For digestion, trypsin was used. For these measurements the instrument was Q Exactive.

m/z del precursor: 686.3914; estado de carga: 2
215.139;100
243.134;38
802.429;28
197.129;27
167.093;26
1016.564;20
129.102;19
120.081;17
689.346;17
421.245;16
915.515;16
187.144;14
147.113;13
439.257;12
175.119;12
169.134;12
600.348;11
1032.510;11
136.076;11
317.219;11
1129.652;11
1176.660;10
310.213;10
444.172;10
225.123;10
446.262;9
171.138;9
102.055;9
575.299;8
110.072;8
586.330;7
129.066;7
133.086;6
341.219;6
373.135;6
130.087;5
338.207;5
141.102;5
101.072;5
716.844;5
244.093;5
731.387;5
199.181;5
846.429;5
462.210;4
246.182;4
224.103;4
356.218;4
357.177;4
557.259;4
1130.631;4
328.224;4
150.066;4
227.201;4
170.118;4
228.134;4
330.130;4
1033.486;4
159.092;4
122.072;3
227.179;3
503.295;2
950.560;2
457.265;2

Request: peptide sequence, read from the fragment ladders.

Converting the precursor at m/z 686.3914 (2+) to neutral mass gives 1370.768 Da.

y fragments, read from the C-terminus, starting with one water and one proton (19.018):
y1 147.113: +128.095 = K
y2 246.182: +99.069 = V
y3 317.219: +71.037 = A
y4 446.262: +129.043 = E
y5 575.299: +129.037 = E
y6 689.346: +114.047 = N
y7 802.429: +113.083 = L/I
y8 915.515: +113.086 = L/I
y9 1016.564: +101.049 = T
y10 1129.652: +113.088 = L/I
MH+ exceeds the last y ion by 242.12, corresponding to a gap consistent with E + L/I, or K + N

For the b series, read from the N-terminus and start from a proton (1.007):
b2 243.134: +242.127 = a gap consistent with E + L/I, or K + N
b3 356.218: +113.084 = L/I
b4 457.265: +101.047 = T

So far the sequence reads <gap 242.127>LTLLNEEAVK, with masses in place of the unread parts. Mass does not tell L from I, so L stands for either.

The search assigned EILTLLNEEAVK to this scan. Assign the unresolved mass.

242.127 Da is EI, whose residues add up to 242.127.
Whole peptide: calculated 1370.766 Da, measured 1370.768.

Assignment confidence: almost certain
Matched peaks:
102.055 → a1
129.102 → y1-H2O
130.087 → y1-NH3
147.113 → y1
215.139 → a2
225.123 → b2-H2O
228.134 → LN internal
243.134 → b2
244.093 → NE internal
246.182 → y2
317.219 → y3
328.224 → a3
330.130 → EEA internal
338.207 → b3-H2O
341.219 → LLN internal
356.218 → b3
357.177 → LNE internal
373.135 → NEE internal
439.257 → b4-H2O
444.172 → NEEA internal
446.262 → y4
457.265 → b4
575.299 → y5
689.346 → y6
802.429 → y7
915.515 → y8
1016.564 → y9
1129.652 → y10